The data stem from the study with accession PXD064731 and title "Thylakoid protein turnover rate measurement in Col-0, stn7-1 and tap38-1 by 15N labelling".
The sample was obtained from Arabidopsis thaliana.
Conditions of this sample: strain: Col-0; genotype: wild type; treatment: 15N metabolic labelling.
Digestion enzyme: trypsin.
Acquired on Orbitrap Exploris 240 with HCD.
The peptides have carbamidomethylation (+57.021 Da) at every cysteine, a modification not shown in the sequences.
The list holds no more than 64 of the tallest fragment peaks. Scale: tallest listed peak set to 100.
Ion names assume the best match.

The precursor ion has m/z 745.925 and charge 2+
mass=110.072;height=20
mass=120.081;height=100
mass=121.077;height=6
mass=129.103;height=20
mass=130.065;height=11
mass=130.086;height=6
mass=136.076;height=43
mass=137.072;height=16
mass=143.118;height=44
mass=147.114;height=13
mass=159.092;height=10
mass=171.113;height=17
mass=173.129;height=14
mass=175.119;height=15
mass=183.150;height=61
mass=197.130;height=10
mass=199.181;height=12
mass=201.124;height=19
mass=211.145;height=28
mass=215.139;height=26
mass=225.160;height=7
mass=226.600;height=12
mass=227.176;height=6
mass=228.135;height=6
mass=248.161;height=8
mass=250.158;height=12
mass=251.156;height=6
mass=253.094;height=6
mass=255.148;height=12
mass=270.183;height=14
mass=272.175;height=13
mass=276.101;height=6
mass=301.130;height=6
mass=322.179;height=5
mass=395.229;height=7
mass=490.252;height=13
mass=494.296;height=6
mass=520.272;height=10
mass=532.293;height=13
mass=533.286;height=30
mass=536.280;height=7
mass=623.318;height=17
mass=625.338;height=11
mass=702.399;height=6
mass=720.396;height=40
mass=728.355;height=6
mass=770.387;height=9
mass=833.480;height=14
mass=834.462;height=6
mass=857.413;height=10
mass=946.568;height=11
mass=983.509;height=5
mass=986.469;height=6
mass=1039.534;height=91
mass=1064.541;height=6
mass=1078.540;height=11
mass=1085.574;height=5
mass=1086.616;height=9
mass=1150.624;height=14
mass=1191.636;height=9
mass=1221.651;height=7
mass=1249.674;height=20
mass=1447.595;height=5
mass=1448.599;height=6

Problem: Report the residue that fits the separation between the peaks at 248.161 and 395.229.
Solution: Taking the difference yields 147.068, in agreement with phenylalanine (F), residue mass 147.068.

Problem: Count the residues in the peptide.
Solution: The peptide is 14 residues long.

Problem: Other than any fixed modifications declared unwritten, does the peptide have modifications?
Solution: Yes, it is modified: oxidation on M6.

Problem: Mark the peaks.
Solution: 120.081 imm(F), 129.103 y1-H2O+, 130.086 y1-NH3+, 143.118 a2+, 147.114 y1+, 171.113 b2+, 228.135 int GVA, 248.161 y2+, 270.183 b3+, 276.101 int AGM[+15.9949], 395.229 y3+, 494.296 y4+, 720.396 y6+, 833.480 y7+, 946.568 y8+, 1150.624 y10+, 1221.651 y11+

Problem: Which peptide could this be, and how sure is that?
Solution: {"LGVAGM[+15.9949]LLPEVFTK": "99%"}

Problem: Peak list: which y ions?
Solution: y1, y2, y3, y4, y6, y7, y8, y10 and y11.